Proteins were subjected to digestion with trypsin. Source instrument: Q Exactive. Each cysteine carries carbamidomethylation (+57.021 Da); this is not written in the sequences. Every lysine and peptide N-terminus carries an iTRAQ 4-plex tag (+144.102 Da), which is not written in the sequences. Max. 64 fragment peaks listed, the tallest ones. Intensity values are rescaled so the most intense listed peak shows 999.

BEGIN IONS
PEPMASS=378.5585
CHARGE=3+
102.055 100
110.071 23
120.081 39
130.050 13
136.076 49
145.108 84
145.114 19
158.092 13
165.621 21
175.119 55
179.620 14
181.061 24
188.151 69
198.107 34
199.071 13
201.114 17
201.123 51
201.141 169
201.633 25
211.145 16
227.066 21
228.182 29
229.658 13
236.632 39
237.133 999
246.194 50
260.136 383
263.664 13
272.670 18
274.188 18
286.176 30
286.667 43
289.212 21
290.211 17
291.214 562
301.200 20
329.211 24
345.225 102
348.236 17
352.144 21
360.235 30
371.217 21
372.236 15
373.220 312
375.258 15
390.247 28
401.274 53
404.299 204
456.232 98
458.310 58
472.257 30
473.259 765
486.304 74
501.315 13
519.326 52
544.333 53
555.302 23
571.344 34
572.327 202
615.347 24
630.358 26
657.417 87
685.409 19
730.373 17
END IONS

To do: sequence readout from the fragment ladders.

For the precursor at m/z 378.5585 in charge state 3+, the neutral mass is 1132.654 Da.

y ladder as read from the C-terminus, with water plus a proton (19.018) as the base:
y1 291.214: +272.196 = K(+144.10)
y2 404.299: +113.085 = L/I
y3 519.326: +115.027 = D
Last y ion to whole peptide (MH+): 614.33 = a gap of unknown composition

b-ion ladder, read starting at the N-terminus, from a single proton (1.007):
b1 260.136: +259.129 = D with the terminal +144.10
b2 373.220: +113.084 = L/I
b3 486.304: +113.084 = L/I
b4 615.347: +129.043 = E
b5 730.373: +115.026 = D
Interval from the last b ion to the full peptide (MH+ less H2O): 385.28 = a gap that fits K(+144.10) + L/I (order open)

Assigned peptide DLIEDLK, theoretical mass 1132.658 Da. The mass differences alone cannot distinguish L from I.

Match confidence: confident
What each peak is: 291.214 = y1, 404.299 = y2, 519.326 = y3, 260.136 = b1, 373.220 = b2, 486.304 = b3, 615.347 = b4, 730.373 = b5, 274.188 = y1-NH3, 501.315 = y3-H2O, 630.358 = y4-H2O, 345.225 = a2, 458.310 = a3, 102.055 = Imm-E, 145.108 = tag ion